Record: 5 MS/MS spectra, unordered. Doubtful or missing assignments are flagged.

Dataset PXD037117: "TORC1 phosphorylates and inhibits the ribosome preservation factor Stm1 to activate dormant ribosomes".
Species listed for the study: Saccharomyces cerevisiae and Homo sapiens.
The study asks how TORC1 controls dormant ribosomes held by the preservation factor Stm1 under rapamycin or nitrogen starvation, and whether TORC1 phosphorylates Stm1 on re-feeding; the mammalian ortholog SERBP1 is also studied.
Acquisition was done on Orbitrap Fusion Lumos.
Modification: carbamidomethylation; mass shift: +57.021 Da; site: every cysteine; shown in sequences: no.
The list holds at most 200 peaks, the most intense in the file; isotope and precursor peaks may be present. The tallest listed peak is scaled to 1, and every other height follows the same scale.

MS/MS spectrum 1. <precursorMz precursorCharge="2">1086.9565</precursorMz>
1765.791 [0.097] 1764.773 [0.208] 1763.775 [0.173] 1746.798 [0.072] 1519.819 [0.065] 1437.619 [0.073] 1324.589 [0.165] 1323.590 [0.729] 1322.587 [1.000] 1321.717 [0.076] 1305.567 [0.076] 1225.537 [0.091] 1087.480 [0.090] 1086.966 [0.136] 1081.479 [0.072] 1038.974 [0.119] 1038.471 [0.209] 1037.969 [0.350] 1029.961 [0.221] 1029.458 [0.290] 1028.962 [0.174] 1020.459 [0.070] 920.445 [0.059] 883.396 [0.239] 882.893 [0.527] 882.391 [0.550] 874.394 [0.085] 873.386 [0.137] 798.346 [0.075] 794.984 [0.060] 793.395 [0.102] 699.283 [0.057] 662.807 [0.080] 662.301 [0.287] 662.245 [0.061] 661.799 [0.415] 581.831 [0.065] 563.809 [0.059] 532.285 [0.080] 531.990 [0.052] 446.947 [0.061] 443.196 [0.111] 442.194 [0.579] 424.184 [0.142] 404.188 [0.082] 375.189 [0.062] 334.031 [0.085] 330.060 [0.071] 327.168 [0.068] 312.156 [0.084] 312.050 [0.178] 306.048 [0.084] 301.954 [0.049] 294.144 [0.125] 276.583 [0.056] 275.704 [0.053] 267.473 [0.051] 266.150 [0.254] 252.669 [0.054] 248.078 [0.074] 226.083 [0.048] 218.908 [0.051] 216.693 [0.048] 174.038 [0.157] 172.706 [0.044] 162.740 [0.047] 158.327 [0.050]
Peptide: not identified

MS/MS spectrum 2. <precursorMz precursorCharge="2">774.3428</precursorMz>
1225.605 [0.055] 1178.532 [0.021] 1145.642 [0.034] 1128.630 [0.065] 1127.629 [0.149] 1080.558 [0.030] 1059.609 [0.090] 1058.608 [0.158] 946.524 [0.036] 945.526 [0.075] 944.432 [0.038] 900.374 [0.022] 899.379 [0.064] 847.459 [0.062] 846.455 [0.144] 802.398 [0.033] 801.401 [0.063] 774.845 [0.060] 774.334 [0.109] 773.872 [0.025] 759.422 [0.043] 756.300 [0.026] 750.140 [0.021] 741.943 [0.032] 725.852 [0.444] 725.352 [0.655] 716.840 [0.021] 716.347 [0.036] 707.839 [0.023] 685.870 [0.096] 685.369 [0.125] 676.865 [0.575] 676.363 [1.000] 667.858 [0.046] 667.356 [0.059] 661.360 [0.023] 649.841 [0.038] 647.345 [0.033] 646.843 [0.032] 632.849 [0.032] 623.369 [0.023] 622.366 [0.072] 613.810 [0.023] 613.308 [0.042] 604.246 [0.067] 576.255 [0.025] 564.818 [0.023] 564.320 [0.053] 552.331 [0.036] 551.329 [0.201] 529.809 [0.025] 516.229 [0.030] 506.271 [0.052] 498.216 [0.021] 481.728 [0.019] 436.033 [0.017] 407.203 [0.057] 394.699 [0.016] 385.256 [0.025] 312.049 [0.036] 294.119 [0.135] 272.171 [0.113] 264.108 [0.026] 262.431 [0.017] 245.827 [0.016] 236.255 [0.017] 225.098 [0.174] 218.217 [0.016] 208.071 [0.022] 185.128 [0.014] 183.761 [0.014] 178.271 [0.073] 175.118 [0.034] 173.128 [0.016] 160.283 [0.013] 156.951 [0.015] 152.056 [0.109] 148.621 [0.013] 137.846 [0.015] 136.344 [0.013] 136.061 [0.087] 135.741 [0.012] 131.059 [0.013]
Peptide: SHS[Phospho]LVSHAPS[Phospho]IPR - 99%
Labelled peaks: 175.118 y(1)+ | 225.098 b(2)+ | 272.171 y(2)+ | 294.119 b(3)-H3PO4+ | 385.256 y(3)+ | 407.203 b(4)-H3PO4+ | 506.271 b(5)-H3PO4+ | 529.809 y(10)-H3PO4++ | 551.329 y(5)-H3PO4+ | 552.331 y(5)-H3PO4+ M+1 | 576.255 a(5)+ | 604.246 b(5)+ | 613.308 y(11)-H3PO4++ | 613.810 y(11)-H3PO4++ M+1 | 622.366 y(6)-H3PO4+ | 623.369 y(6)-H3PO4+ M+1 | 725.352 precursor-H3PO4++ | 725.852 precursor-H3PO4++ M+1 | 759.422 y(7)-H3PO4+ | 774.334 precursor++ | 774.845 precursor++ M+1 | 801.401 b(8)-H3PO4+ | 802.398 b(8)-H3PO4+ M+1 | 846.455 y(8)-H3PO4+ | 847.459 y(8)-H3PO4+ M+1 | 899.379 b(8)+ | 900.374 b(8)+ M+1 | 944.432 y(8)+ | 945.526 y(9)-H3PO4+ | 946.524 y(9)-H3PO4+ M+1 | 1058.608 y(10)-H3PO4+ | 1059.609 y(10)-H3PO4+ M+1 | 1178.532 b(11)-H3PO4+ | 1225.605 y(11)-H3PO4+

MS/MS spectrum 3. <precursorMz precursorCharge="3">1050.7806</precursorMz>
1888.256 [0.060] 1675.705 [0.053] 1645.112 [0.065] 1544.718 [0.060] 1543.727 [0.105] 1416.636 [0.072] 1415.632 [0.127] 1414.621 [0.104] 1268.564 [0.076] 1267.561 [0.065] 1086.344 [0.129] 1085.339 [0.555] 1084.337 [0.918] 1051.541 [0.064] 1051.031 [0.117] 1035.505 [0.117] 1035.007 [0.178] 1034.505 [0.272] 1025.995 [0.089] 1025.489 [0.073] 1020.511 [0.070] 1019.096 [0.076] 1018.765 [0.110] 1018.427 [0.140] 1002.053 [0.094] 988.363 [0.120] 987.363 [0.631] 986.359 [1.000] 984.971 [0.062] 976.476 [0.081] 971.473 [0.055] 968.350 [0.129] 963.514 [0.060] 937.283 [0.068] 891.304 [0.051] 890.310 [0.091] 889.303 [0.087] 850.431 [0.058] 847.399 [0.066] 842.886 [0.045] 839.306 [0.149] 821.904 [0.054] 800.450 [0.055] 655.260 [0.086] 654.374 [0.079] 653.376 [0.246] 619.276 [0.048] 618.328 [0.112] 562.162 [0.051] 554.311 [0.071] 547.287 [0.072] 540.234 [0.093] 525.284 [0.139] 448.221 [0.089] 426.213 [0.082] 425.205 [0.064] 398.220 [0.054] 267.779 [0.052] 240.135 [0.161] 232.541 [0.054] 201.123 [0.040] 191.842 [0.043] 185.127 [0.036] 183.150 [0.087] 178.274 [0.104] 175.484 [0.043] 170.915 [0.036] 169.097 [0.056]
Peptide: no confident match

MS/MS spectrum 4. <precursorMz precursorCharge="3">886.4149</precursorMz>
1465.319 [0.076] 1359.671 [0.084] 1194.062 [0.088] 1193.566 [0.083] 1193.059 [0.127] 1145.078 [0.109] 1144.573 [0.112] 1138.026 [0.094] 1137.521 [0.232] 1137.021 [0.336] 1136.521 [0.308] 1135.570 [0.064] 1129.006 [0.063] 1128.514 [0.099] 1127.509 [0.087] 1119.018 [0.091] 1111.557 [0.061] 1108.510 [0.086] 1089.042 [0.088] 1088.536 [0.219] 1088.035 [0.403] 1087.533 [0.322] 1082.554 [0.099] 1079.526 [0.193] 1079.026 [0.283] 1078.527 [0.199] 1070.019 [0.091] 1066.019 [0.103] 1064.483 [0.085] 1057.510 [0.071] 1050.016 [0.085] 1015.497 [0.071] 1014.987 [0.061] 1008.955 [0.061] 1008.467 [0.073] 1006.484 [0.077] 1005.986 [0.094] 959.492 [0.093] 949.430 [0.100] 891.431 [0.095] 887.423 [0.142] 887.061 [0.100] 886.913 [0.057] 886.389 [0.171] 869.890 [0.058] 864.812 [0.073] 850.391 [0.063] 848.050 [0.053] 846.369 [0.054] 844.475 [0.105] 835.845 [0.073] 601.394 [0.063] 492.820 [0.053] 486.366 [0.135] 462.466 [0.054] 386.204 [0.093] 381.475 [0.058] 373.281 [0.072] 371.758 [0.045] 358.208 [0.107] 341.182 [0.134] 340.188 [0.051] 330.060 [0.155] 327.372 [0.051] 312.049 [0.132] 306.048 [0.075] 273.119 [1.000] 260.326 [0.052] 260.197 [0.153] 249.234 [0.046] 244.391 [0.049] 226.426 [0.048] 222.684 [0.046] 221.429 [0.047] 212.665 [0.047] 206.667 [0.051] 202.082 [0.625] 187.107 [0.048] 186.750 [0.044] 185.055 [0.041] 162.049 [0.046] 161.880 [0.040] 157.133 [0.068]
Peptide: SNAIGAQTQSNKETTS[Phospho]DNEDLLIK - 40%; or SNAIGAQTQSNKETT[Phospho]SDNEDLLIK - 25%; or SNAIGAQTQSNKET[Phospho]TSDNEDLLIK - 25%
The peaks do not settle the modification site.
Labelled peaks, taking the likeliest candidate: 185.055 b(2)-NH3+ | 202.082 b(2)+ | 260.197 y(2)+ | 273.119 b(3)+ | 358.208 a(4)+ | 373.281 y(3)+ | 386.204 b(4)+ | 486.366 y(4)+ | 601.394 y(5)+ | 844.475 y(7)+ | 850.391 y(14)++ | 949.430 y(16)-NH3++ | 959.492 y(8)+ | 1008.467 y(17)++ | 1008.955 y(17)++ M+1 | 1087.533 y(20)-H3PO4++ | 1088.035 y(20)-H3PO4++ M+1 | 1088.536 y(20)-H3PO4++ M+2 | 1089.042 y(20)-H3PO4++ M+3 | 1127.509 y(20)-H2O++ | 1136.521 y(20)++ | 1137.021 y(20)++ M+1 | 1137.521 y(20)++ M+2 | 1138.026 y(20)++ M+3 | 1193.059 y(21)++ | 1193.566 y(21)++ M+1 | 1194.062 y(21)++ M+2 | 1359.671 y(12)-H3PO4+

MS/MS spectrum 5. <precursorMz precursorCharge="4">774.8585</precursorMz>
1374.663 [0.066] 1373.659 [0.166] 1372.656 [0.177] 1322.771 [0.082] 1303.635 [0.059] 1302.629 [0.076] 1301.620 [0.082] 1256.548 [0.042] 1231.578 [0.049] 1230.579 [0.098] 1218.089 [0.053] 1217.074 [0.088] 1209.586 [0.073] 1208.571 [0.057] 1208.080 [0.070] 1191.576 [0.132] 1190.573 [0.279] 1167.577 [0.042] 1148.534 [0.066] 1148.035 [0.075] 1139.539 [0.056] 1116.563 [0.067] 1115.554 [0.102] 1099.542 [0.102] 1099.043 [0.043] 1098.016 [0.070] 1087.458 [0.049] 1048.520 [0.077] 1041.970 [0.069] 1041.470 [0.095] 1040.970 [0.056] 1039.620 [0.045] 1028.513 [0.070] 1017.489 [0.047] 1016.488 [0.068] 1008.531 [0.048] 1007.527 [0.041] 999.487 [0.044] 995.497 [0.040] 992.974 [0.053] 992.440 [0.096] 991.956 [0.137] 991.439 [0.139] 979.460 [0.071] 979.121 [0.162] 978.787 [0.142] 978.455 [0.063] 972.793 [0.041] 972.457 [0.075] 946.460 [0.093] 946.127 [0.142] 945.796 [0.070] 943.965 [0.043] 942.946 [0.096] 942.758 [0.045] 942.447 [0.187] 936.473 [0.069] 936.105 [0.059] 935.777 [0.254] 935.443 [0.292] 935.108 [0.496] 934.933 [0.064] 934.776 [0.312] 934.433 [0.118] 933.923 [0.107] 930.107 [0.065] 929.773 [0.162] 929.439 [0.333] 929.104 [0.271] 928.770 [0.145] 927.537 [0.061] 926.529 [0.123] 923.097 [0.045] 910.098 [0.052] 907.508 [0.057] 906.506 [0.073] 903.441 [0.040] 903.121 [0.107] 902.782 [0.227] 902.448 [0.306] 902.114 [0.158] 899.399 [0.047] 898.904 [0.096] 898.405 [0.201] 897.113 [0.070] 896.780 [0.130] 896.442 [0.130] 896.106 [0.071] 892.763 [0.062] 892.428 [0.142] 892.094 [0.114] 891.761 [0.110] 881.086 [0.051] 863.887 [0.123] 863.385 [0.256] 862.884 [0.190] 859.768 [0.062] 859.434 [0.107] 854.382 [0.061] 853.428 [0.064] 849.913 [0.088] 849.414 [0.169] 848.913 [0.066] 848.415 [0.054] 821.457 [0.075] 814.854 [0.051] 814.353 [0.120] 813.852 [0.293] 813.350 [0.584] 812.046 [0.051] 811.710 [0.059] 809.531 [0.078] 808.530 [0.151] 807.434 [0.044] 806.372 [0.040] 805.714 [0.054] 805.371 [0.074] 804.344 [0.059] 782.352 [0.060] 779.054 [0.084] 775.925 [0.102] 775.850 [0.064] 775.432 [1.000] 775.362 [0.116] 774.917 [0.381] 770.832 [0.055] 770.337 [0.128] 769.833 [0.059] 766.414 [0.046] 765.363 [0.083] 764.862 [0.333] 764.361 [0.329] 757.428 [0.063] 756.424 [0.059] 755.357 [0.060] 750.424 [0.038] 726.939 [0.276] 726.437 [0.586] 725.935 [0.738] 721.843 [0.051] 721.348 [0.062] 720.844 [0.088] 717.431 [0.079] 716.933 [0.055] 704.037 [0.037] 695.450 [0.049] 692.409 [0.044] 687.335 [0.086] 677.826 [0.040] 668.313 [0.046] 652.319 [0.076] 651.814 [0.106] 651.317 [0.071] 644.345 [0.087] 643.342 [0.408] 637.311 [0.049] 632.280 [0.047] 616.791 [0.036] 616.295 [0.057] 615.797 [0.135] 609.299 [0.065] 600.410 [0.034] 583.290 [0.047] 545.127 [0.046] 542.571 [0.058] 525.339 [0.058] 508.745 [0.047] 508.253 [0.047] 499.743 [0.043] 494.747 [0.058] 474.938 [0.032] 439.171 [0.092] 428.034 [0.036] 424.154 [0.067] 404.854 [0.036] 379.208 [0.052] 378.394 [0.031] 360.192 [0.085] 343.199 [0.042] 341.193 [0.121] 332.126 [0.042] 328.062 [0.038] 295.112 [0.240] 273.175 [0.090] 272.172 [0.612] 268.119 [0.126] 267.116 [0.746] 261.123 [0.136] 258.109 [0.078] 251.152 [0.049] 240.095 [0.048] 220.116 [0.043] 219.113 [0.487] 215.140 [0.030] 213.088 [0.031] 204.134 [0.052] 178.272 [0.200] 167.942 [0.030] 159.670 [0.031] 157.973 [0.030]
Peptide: YMEGAIHTLVDAAVSSSTHTENNTKS[Phospho]PR - 99%
Labelled peaks: 215.140 internal TL | 240.095 internal EGA-H2O | 251.152 internal IH | 258.109 internal EGA | 267.116 a(2)+ | 268.119 a(2)+ M+1 | 272.172 y(2)+ | 273.175 y(2)+ M+1 | 295.112 b(2)+ | 341.193 y(3)-H3PO4+ | 379.208 internal GAIH | 424.154 b(3)+ | 439.171 y(3)+ | 499.743 b(9)-H2O++ | 508.745 b(9)++ | 542.571 y(14)+++ | 583.290 y(10)-H3PO4++ | 615.797 b(11)++ | 616.295 b(11)++ M+1 | 616.791 b(11)++ M+2 | 632.280 y(10)++ | 651.317 b(12)++ | 651.814 b(12)++ M+1 | 652.319 b(12)++ M+2 | 668.313 y(5)+ | 677.826 b(13)-H2O++ | 720.844 y(13)-H3PO4++ | 721.348 y(13)-H3PO4++ M+1 | 721.843 y(13)-H3PO4++ M+2 | 769.833 y(13)++ | 782.352 y(6)+ | 804.344 y(14)-H2O++ | 813.350 y(14)++ | 813.852 y(14)++ M+1 | 814.353 y(14)++ M+2 | 814.854 y(14)++ M+3 | 849.414 y(16)-H3PO4++ | 849.913 y(16)-H3PO4++ M+1 | 862.884 y(15)++ | 863.385 y(15)++ M+1 | 863.887 y(15)++ M+2 | 891.761 y(25)+++ | 892.094 y(25)+++ M+1 | 892.428 y(25)+++ M+2 | 892.763 y(25)+++ M+3 | 898.405 y(16)++ | 898.904 y(16)++ M+1 | 899.399 y(16)++ M+2 | 933.923 y(17)++ | 934.433 y(17)++ M+1 | 934.776 y(26)+++ | 934.933 y(17)++ M+2 | 935.108 y(26)+++ M+1 | 935.443 y(26)+++ M+2 | 935.777 y(26)+++ M+3 | 978.455 y(27)+++ | 978.787 y(27)+++ M+1 | 979.121 y(27)+++ M+2 | 979.460 y(27)+++ M+3 | 991.439 y(18)++ | 991.956 y(18)++ M+1 | 1016.488 b(9)+ | 1017.489 b(9)+ M+1 | 1028.513 y(9)-H3PO4+ | 1040.970 y(19)++ | 1041.470 y(19)++ M+1 | 1041.970 y(19)++ M+2 | 1048.520 y(20)-H3PO4++ | 1099.043 y(21)-H3PO4++ | 1099.542 y(21)-H3PO4++ M+1 | 1115.554 b(10)+ | 1116.563 b(10)+ M+1 | 1148.035 y(21)++ | 1148.534 y(21)++ M+1 | 1167.577 y(22)-H3PO4++ | 1230.579 b(11)+ | 1231.578 b(11)+ M+1 | 1301.620 b(12)+ | 1302.629 b(12)+ M+1 | 1303.635 b(12)+ M+2 | 1372.656 b(13)+ | 1373.659 b(13)+ M+1 | 1374.663 b(13)+ M+2